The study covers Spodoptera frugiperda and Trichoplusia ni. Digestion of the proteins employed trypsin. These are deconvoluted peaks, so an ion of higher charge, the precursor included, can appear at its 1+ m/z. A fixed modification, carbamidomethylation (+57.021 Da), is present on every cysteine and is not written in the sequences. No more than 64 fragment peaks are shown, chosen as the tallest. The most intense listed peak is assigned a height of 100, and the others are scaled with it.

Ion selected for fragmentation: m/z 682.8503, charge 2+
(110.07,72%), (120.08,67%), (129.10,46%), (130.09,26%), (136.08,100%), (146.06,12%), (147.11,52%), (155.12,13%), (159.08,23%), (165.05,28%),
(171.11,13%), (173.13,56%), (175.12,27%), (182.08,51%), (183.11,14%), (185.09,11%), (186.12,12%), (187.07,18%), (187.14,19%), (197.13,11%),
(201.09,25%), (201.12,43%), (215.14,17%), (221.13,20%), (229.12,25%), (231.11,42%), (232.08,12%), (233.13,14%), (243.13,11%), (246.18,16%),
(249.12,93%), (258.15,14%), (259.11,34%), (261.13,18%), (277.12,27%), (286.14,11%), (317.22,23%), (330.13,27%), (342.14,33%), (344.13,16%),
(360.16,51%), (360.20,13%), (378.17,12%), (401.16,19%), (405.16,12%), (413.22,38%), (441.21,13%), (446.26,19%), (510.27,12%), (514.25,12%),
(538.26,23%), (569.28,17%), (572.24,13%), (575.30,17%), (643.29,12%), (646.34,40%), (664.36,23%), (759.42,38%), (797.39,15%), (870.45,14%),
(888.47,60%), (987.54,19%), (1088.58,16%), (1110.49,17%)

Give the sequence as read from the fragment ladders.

Neutral mass 1363.686 Da (precursor m/z 682.8503, 2+).

The y series goes from the C-terminus, and its starting value is water plus a proton (19.018):
y1 147.11: +128.09 = K
y2 246.18: +99.07 = V
y3 317.22: +71.04 = A
y4 446.26: +129.04 = E
y5 575.30: +129.04 = E
y6 646.34: +71.04 = A
y7 759.42: +113.08 = L/I
y8 888.47: +129.05 = E
y9 987.54: +99.07 = V
y10 1088.58: +101.04 = T
Between the last y ion and the whole peptide (MH+): 276.11 = perhaps E + F (order unknown)

From the N-terminus, the b series, with one proton (1.007) as its origin:
b2 277.12: +276.11 = perhaps E + F (order unknown)
b3 378.17: +101.05 = T

Together the steps give <276.11>TVELAEEAVK, with each open stretch written as its mass. L = Leu or Ile.

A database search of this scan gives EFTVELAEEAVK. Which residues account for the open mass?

276.11 Da is EF, whose residues add up to 276.111.
The whole peptide comes to 1363.687 Da, against 1363.686 measured.

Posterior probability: 99%
Ions assigned: 147.11 (y1), 246.18 (y2), 317.22 (y3), 446.26 (y4), 575.30 (y5), 646.34 (y6), 759.42 (y7), 888.47 (y8), 987.54 (y9), 1088.58 (y10), 277.12 (b2), 378.17 (b3), 129.10 (y1-H2O), 130.09 (y1-NH3), 870.45 (y8-H2O), 259.11 (b2-H2O), 360.16 (b3-H2O), 249.12 (a2), 330.13 (AEE internal), 401.16 (AEEA internal), 120.08 (imm(F))